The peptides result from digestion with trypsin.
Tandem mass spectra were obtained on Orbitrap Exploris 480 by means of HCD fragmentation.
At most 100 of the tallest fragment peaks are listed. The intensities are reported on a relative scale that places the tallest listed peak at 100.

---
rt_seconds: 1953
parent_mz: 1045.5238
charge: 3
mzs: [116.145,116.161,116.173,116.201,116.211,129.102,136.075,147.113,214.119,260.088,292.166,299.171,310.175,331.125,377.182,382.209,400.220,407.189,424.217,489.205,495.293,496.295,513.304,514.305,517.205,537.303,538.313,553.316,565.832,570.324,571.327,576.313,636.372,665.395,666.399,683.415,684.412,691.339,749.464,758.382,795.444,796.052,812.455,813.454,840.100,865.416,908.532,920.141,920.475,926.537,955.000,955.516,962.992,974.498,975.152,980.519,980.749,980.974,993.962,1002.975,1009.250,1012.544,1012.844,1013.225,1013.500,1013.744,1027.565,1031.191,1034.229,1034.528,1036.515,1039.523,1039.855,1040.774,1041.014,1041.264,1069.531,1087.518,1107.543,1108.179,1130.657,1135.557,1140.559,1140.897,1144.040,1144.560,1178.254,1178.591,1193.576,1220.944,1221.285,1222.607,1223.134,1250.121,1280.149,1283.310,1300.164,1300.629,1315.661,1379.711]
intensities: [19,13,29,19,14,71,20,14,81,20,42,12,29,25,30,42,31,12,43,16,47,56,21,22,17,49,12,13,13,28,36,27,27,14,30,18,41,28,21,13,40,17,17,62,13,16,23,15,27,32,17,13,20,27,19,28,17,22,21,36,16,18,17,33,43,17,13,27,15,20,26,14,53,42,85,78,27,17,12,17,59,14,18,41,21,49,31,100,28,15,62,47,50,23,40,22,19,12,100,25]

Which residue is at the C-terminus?
Lysine, i.e. K.

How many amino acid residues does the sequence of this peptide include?
28 amino acid residues.

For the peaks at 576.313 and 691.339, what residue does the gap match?
The spacing comes out at 115.026. That corresponds to aspartate (D), residue mass 115.027.

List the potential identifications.
VNYKADGVTYDREAFSSTPANVLVLNYK
Confidence: 0.90

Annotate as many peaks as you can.
  129.102 y1-H2O
  136.075 immonium Y
  147.113 y1
  214.119 b2
  292.166 y2-H2O
  310.175 y2
  377.182 b3
  382.209 int PANV
  407.189 y3-NH3
  424.217 y3
  495.293 int PANVL
  537.303 y4
  565.832 y10^2+
  576.313 b5
  636.372 y5
  691.339 b6
  749.464 y6
  812.455 y15^2+
  865.416 b15^2+
  920.141 y25^3+
  920.475 y25^3+ 13C
  955.000 y17^2+
  974.498 y26^3+
  993.962 b18-H2O^2+
  1002.975 b18^2+
  1012.544 y18^2+
  1039.523 parent-H2O^3+
  1039.855 parent-NH3^3+
  1130.657 y10
  1135.557 y20-H2O^2+
  1144.040 b21^2+
  1144.560 y20^2+
  1193.576 b22^2+
  1222.607 y22^2+
  1250.121 b23^2+
  1280.149 y23^2+
  1315.661 y24^2+
  1379.711 y25^2+